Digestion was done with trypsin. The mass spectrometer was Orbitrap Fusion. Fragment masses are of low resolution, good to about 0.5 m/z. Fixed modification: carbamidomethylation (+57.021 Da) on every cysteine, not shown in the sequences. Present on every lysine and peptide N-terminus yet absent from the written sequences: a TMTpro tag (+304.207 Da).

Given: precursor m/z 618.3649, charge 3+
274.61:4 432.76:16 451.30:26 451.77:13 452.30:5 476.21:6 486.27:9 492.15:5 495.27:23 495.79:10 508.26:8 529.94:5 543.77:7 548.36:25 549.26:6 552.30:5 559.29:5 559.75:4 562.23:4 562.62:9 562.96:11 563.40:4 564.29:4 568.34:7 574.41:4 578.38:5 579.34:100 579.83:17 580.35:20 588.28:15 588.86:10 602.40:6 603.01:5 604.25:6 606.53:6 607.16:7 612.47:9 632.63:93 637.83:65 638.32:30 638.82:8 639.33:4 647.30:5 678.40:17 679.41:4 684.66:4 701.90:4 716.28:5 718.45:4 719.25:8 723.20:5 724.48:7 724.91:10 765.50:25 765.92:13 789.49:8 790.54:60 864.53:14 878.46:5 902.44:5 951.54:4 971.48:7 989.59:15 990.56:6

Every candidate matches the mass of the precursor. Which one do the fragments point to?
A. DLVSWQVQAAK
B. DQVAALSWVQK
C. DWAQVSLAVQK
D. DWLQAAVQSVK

DQVAALSWVQK, option B. Matched b and y ions by option: 3 for A, 15 for B, 5 for C and 9 for D.

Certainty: 99%
Assigned peaks:
ion	m/z
y2	579.34
b9²⁺	637.83
y1	451.30
b2	548.36
b7²⁺	495.27
y3	678.40
y4²⁺	432.76
b7	989.59
b8²⁺	588.28
y4	864.53
b6²⁺	451.77
precursor-H2O³⁺	612.47
b7-H2O²⁺	486.27
b5	789.49
y7²⁺	568.34
b7 13C	990.56
b2 13C	549.26
y5²⁺	476.21
b3	647.30
b4	718.45
y5	951.54
y3 13C	679.41
b10²⁺	701.90